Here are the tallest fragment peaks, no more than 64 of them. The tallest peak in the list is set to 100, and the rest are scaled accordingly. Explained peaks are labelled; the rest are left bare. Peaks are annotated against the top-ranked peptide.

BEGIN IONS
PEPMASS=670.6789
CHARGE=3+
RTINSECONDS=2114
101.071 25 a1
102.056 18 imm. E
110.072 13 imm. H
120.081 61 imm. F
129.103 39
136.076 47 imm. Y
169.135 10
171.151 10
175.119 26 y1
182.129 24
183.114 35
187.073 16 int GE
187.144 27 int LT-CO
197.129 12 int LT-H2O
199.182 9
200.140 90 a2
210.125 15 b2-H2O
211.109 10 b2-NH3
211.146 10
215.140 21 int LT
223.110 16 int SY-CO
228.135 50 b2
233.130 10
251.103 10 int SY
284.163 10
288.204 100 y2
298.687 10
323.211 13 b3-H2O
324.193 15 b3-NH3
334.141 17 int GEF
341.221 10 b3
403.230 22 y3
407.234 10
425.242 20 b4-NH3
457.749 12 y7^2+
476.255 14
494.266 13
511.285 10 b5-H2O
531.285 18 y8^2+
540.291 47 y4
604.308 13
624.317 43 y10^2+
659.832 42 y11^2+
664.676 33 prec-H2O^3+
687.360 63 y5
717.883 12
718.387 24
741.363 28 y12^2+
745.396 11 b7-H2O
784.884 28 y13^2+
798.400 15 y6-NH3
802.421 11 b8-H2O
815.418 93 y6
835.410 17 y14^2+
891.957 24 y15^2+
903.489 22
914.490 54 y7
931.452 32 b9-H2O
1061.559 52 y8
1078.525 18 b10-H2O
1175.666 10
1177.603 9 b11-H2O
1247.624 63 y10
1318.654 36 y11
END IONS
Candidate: QVLTSYAGEFVQFHDLR (confidence 99%)
Mods: none | Error: +7.1 ppm | Intensity explained: 83% | Protein: Cation diffusion facilitator family transporter (SAMN02745219_01950, A0A1M6H990) | Precursor neutral mass: 2009.015 Da | Order taken from the database: Q1-V2, G8-E9

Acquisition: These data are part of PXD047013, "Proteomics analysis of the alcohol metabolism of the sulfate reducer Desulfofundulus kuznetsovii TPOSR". The sample analysed here came from Desulfofundulus sp. TPOSR. The digestion used trypsin. Fragmentation: HCD; instrument: Orbitrap Exploris 480.